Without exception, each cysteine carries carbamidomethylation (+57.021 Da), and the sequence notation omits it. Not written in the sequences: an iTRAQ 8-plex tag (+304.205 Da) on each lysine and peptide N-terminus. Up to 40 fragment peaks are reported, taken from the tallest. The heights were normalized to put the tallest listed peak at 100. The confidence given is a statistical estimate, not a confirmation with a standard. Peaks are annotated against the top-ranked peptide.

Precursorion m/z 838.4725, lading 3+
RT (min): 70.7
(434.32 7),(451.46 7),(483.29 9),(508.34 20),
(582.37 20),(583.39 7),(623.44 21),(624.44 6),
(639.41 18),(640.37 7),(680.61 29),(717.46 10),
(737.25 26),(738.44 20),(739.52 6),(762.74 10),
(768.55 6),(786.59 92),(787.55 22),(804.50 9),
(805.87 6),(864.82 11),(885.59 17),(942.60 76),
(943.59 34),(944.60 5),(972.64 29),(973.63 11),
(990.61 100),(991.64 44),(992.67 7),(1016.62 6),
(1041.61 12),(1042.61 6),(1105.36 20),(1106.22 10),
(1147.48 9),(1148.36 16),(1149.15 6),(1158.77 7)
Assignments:
990.61: b7
786.59: b14++ or y4
942.60: y6
991.64: b7 13C
943.59: y6 13C
680.61: b12++
972.64: b7-H2O
737.25: b13++
623.44: y3
508.34: y2
885.59: y5
1041.61: y7
973.63: b7-H2O 13C
864.82: b16++
762.74: y13++
717.46: b4
804.50: b5
1158.77: b9
451.46: y1
1042.61: y7 13C
624.44: y3 13C
Peptide call: ELGLSSVPASGGLVGVYN[+0.9840]GK
Confidence: very high
Could also be: none found
Elemental formula: C98[13C]14H185N27[15N]2O35 | Monoisotopic mass: 2512.3998 Da | Precursor error: -1.7 ppm | Bonds covered: 12 of 19 | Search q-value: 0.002 | Precursor neutral mass: 2512.396 Da | Order taken from the database: E1-L4, S6-V7, P8-A9, S10-G12

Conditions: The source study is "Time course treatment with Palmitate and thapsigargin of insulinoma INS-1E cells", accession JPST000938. Sample: Rattus rattus. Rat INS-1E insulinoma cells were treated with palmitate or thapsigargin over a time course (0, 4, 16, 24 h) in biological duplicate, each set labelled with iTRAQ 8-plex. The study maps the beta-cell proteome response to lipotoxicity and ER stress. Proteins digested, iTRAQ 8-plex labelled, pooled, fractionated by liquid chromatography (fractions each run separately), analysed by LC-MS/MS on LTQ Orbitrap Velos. The sample was digested using trypsin. Fragmentation was carried out by CID, with LTQ Orbitrap Velos as the instrument. Expect fragment mass errors of up to 0.5 m/z.